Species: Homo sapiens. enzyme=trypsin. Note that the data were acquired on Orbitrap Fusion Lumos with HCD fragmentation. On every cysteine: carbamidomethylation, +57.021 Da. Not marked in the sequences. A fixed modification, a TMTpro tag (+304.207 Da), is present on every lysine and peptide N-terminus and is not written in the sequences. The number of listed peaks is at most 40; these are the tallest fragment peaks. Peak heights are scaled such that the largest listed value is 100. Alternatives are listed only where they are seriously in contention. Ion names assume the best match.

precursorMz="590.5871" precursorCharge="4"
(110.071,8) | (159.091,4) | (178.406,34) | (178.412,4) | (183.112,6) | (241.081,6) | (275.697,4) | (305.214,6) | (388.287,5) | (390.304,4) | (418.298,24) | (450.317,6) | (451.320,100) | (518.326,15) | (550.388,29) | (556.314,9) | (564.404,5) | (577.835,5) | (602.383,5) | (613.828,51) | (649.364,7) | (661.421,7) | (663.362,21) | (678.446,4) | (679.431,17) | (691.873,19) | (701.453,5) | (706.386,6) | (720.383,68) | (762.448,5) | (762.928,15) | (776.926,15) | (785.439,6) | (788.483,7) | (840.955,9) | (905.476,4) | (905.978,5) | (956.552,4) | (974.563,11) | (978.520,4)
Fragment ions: 451.320 is y1 | 550.388 is y2 | 275.697 is y2^2+ | 679.431 is y3 | 418.298 is b1 | 602.383 is b3 | 701.453 is b4 | 788.483 is b5 | 974.563 is b6 | 556.314 is b7^2+ | 613.828 is b8^2+ | 663.362 is b9^2+ | 691.873 is b10^2+ | 720.383 is b11^2+ | 776.926 is b12^2+ | 840.955 is b13^2+ | 905.476 is b14^2+ | 661.421 is y3-H2O | 956.552 is b6-H2O | 390.304 is a1 | 110.071 is immonium H | 159.091 is immonium W | 305.214 is whole tag | 905.978 is b14^2+ M+1
Candidates:
1) IPSVSWHDVGGLQEVK - 0.99
PTMs: only the fixed ones
Calculated monoisotopic mass: 2358.3193 Da
Precursor error: +0.0 ppm
Cleavages seen: 14 of 15
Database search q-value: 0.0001
Source protein: Peroxisomal ATPase PEX6 (PEX6, Q13608)
Protein positions: 699-714
Organism: Homo sapiens
Measured neutral mass: 2358.319 Da